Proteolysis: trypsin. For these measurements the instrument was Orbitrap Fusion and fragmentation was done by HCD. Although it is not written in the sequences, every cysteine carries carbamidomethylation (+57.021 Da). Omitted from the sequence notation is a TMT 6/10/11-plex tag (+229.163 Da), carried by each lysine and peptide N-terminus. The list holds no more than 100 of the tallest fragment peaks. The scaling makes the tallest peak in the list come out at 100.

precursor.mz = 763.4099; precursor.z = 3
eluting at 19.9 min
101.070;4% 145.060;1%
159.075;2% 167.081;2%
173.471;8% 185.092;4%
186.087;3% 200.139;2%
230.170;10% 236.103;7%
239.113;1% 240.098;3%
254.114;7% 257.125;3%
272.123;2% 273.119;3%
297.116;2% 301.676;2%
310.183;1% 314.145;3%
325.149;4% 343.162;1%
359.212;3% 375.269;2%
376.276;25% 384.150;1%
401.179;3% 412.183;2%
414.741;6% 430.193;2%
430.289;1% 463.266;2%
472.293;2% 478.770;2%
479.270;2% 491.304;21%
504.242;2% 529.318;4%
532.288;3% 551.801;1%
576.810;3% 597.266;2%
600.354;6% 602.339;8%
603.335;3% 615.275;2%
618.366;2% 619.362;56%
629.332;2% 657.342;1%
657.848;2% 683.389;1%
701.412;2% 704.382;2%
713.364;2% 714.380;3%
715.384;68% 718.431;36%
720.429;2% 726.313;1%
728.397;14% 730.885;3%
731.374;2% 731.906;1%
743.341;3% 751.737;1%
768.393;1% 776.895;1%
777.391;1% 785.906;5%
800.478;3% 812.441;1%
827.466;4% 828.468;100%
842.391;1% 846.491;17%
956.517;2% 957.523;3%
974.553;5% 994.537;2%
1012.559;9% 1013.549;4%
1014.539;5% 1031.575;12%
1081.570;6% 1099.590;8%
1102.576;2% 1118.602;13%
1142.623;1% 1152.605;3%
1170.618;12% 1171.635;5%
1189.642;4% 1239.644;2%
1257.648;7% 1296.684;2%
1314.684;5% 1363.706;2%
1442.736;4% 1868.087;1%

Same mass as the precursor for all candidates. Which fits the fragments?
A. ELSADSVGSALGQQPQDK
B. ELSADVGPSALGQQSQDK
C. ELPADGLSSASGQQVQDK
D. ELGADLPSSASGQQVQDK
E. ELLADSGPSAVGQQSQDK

It is D, ELGADLPSSASGQQVQDK. Compare the matched b and y ions: 7 for A, 7 for B, 20 for C, 24 for D and 11 for E.

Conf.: 0.99
Fragment matches: 101.070 is imm Q, 145.060 is int(SG), 159.075 is int(SA), 167.081 is int(PS-H2O), 185.092 is int(PS), 186.087 is int(GQ), 230.170 is whole tag, 254.114 is int(PSS-H2O), 257.125 is int(QQ), 272.123 is int(PSS), 273.119 is int(SGQ), 301.676 is y3-NH3^2+, 310.183 is y3^2+, 314.145 is int(GQQ), 343.162 is int(VQD), 359.212 is b1, 376.276 is y1, 401.179 is int(SGQQ), 414.741 is y5-H2O^2+, 430.193 is int(PSSAS), 472.293 is b2, 478.770 is y6-H2O^2+, 479.270 is y6-NH3^2+, 491.304 is y2, 529.318 is b3, 600.354 is b4, 602.339 is y3-NH3, 619.362 is y3, 701.412 is y4-NH3, 715.384 is b5, 718.431 is y4, 730.885 is y12^2+, 800.478 is a6, 828.468 is b6, 846.491 is y5, 956.517 is y17-H2O^2+, 957.523 is y6-NH3, 974.553 is y6, 994.537 is b8-H2O, 1012.559 is b8, 1013.549 is y7-H2O, 1014.539 is y7-NH3, 1031.575 is y7, 1081.570 is b9-H2O, 1099.590 is b9, 1118.602 is y8, 1142.623 is a10, 1152.605 is b10-H2O, 1170.618 is b10, 1171.635 is y9-H2O, 1189.642 is y9, 1239.644 is b11-H2O, 1257.648 is b11, 1296.684 is b12-H2O, 1314.684 is b12, 1363.706 is y11, 1442.736 is b13